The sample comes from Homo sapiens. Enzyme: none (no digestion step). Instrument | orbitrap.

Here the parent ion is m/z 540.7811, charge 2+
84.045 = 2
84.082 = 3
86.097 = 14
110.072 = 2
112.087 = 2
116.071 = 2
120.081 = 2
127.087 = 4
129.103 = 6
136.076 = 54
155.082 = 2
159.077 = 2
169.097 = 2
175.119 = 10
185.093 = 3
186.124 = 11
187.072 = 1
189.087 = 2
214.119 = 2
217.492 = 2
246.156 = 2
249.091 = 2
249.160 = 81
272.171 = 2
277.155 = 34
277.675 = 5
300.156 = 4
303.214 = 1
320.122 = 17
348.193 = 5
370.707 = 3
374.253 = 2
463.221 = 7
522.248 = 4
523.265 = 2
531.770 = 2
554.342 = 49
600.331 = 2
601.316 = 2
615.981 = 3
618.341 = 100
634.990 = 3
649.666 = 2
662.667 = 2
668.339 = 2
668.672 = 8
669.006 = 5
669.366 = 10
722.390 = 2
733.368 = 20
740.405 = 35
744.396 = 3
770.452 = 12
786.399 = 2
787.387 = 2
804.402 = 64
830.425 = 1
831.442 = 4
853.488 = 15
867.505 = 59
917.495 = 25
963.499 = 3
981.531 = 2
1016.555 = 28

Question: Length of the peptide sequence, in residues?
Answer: Length: 9 residues.

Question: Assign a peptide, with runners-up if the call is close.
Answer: YLADPM[+15.9949]KAR
Certainty: 99%
Alternatives: none found

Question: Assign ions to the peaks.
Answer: 175.119: y1, 246.156: y2, 374.253: y3, 618.341: y5, 733.368: y6, 804.402: y7, 917.495: y8, 277.155: b2, 348.193: b3, 463.221: b4, 554.342: y5-CH4SO, 601.316: y5-NH3, 669.366: y6-CH4SO, 740.405: y7-CH4SO, 786.399: y7-H2O, 787.387: y7-NH3, 853.488: y8-CH4SO, 249.160: a2, 531.770: precursor-H2O++, 159.077: AD-CO internal, 187.072: AD internal, 300.156: LAD internal, 84.082: imm K-NH3, 86.097: imm L/I, 112.087: imm R-NH3, 136.076: imm Y

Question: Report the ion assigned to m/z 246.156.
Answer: The peak at m/z 246.156 is y2: the last 2 residues (AR), charge 1+.

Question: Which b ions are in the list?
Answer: b2, b3 and b4.